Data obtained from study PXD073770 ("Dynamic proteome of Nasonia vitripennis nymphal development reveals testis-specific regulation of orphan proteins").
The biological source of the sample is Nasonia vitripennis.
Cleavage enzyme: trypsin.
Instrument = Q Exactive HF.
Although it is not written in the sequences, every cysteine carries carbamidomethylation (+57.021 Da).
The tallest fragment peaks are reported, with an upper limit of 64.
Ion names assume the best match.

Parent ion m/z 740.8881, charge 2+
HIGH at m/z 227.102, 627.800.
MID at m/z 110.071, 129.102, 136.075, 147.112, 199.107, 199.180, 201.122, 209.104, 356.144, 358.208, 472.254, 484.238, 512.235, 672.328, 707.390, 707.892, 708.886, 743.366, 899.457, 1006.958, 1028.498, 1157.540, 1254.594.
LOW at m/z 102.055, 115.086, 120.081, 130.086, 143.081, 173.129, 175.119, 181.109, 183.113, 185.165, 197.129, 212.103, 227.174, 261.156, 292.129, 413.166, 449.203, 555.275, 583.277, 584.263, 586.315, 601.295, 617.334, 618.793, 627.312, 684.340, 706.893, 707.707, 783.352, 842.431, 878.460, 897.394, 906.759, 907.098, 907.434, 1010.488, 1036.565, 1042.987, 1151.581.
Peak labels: 147.112 y1 +K | 261.156 y2 +N | 358.208 y3 +P | 472.254 y4 +N | 601.295 y5 +E | 672.328 y6 +A | 743.366 y7 +A | 842.431 y8 +V | 899.457 y9 +G | 1028.498 y10 +E | 1157.540 y11 +E | 1254.594 y12 +P | 627.800 y12(2+) | 684.340 y13(2+) +I | 227.174 b2 +II | 129.102 y1-18 | 130.086 y1-17 | 583.277 y5-18 | 584.263 y5-17 | 1010.488 y10-18 | 618.793 y12-18(2+) | 199.180 a2 | 115.086 internal AA-28 | 143.081 internal AA | 199.107 internal PE-28 | 212.103 internal NP | 227.102 internal PE | 356.144 internal PEE | 413.166 internal PEEG | 512.235 internal PEEGV | 102.055 immonium E
Proposed peptide: IIPEEGVAAENPNK (prob. 0.99)
PTMs: none; Molecular formula: C64H105N17O23; Calculated mass: 1479.7569 Da; Precursor error: +3.2 ppm; Share of listed intensity explained: 67%; Measured neutral mass: 1479.762 Da; Order not shown by the fragments: none